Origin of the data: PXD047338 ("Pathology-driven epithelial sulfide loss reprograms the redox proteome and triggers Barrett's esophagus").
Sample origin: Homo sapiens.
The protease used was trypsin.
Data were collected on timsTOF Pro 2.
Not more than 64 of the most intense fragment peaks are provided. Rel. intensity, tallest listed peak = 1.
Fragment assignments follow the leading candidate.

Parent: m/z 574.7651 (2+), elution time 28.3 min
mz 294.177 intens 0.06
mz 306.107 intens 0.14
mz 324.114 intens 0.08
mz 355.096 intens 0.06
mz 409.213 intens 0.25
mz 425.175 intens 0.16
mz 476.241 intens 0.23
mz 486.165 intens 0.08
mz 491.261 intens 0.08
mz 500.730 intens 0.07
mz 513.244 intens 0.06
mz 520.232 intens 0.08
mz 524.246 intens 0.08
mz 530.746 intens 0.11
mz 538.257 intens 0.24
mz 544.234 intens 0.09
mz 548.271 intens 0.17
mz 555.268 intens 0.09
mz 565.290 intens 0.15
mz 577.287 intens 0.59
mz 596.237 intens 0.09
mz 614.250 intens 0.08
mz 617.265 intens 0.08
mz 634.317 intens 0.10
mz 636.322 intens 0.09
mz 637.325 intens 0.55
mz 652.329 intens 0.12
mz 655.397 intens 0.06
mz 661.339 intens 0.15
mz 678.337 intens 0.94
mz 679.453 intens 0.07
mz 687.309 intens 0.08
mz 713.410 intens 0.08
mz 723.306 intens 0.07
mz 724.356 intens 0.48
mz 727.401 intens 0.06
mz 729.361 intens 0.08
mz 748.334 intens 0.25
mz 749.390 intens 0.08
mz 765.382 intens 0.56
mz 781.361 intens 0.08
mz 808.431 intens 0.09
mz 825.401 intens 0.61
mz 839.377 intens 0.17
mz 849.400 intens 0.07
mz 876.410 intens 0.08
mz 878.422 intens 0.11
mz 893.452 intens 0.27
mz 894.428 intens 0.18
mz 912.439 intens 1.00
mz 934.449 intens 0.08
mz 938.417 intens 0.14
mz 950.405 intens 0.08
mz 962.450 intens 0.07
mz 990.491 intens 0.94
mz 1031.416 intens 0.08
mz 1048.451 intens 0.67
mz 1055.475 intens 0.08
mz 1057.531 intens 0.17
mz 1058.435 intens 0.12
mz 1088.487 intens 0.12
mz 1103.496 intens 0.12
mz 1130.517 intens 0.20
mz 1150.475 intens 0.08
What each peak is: no assignments
Possible identities: unidentified